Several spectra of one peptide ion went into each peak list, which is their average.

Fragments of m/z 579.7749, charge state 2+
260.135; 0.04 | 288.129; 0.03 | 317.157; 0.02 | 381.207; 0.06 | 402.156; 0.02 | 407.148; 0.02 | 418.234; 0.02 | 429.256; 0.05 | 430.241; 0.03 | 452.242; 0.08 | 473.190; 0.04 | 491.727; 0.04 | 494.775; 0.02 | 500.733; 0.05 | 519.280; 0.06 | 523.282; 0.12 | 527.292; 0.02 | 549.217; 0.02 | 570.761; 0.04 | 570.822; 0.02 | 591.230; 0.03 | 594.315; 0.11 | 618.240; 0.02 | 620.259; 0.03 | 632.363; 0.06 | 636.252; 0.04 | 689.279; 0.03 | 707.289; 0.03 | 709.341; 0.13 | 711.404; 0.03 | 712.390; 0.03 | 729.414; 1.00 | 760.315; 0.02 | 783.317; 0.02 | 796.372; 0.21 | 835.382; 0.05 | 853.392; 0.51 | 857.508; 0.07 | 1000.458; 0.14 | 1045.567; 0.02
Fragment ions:
* 288.129 = b3-H2O
* 381.207 = y3
* 407.148 = internal FGSD
* 452.242 = y4
* 491.727 = y10-H2O++
* 500.733 = y10++
* 523.282 = y5
* 570.761 = precursor-H2O++
* 594.315 = y6
* 618.240 = b7-H2O
* 636.252 = b7
* 689.279 = b8-H2O
* 707.289 = b8
* 709.341 = y7
* 760.315 = b9-H2O
* 796.372 = y8
* 835.382 = y9-H2O
* 853.392 = y9
* 1000.458 = y10
Peptide: GTFGSDAAAYAK, near certain, 99%
Chemical formula: C51H75N13O18; Explained intensity: 51%; Bond coverage: 8 of 11; Order not shown by the fragments: G1-T2, Y10-K12

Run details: The biological material was derived from Zea mays. Precursor fragmentation: CID.